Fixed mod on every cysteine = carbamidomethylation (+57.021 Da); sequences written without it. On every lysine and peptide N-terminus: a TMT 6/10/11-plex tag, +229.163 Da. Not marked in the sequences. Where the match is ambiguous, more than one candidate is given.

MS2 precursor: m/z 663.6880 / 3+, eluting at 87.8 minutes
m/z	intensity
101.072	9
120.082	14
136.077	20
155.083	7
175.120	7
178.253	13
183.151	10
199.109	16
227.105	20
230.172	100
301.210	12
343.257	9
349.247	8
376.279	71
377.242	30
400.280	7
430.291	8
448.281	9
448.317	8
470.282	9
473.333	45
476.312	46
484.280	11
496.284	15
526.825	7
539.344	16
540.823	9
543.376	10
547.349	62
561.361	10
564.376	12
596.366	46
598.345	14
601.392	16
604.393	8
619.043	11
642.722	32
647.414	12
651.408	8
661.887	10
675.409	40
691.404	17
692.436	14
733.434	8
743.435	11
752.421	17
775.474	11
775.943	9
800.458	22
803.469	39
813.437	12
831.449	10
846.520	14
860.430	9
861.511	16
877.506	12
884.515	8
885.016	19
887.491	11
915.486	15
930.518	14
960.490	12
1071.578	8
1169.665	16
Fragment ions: 101.072 imm(Q), 120.082 imm(F), 136.077 imm(Y), 230.172 whole tag, 349.247 a1, 376.279 y1, 377.242 b1, 448.317 a2, 476.312 b2, 539.344 y2, 547.349 b3, 596.366 y3, 647.414 a4, 675.409 b4, 743.435 y4, 775.474 a5, 800.458 y5, 803.469 b5, 960.490 y6
Assignment: FVAQQPQ[Deamidated]CGFGYK (probable, 95%)
Modified residues: deamidation on Q7
Molecular formula: C86[13C]8H139N19[15N]2O24S
Theoretical neutral mass: 1988.0232 Da
Precursor mass error: +9.5 ppm
Share of listed intensity explained: 50%
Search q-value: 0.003
Protein match: Carbon monoxide dehydrogenase (Dhaf_2798, B8FXA3)
Residues: 52-64
Precursor neutral mass: 1988.042 Da
Stretches of unproven order: P6-Q7

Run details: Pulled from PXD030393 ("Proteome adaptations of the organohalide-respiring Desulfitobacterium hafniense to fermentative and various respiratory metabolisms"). Source species: Desulfitobacterium hafniense DCB-2. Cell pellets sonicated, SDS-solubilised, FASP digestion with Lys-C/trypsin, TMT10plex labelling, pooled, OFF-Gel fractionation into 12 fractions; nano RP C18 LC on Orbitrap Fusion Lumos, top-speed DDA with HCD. Sample conditions: strain: DCB-2; material: cells; extract: OFF-Gel peptide fraction; fraction: 07. Peptides were produced with trypsin as the protease. Fragmentation: HCD; instrument: Orbitrap Fusion Lumos.